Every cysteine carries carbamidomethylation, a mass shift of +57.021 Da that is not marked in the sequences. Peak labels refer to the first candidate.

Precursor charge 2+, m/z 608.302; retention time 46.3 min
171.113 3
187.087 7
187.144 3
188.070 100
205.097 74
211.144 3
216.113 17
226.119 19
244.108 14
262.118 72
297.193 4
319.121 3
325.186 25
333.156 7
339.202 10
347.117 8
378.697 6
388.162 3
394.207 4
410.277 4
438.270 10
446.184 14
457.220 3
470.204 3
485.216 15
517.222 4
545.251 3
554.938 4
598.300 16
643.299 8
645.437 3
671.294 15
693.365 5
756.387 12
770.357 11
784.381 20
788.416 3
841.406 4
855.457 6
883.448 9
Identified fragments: 205.10 = y1+ | 262.12 = y2+ | 333.16 = y3+ | 211.14 = b2+ | 339.20 = b3+ | 438.27 = b4+ | 598.30 = b5+ | 784.38 = b6+ | 883.45 = b7+ | 187.09 = y1-H2O+ | 244.11 = y2-H2O+ | 410.28 = a4+ | 756.39 = a6+ | 855.46 = a7+ | 171.11 = int. VA | 226.12 = int. PQ | 319.12 = int. CW-CO | 325.19 = int. PQV | 347.12 = int. CW | 388.16 = int. QVC | 446.18 = int. VCW | 485.22 = int. PQVC | 517.22 = int. CWVA | 545.25 = int. VCWV | 671.29 = int. PQVCW
Interpretation: IPQVCWVAGW
Certainty: high
Modifications: only the fixed ones | Molecular formula: C58H82N14O13S | Monoisotopic mass: 1214.5907 Da | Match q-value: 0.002 | Observed mass: 1214.589 Da

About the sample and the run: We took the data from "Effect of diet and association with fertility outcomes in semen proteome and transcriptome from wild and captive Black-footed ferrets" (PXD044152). The sample is from Mustela nigripes. The sample: material: semen (pooled by diet group); method: C18 nanoLC 60 min, Orbitrap Exploris 480, data-dependent acquisition. enzyme=trypsin.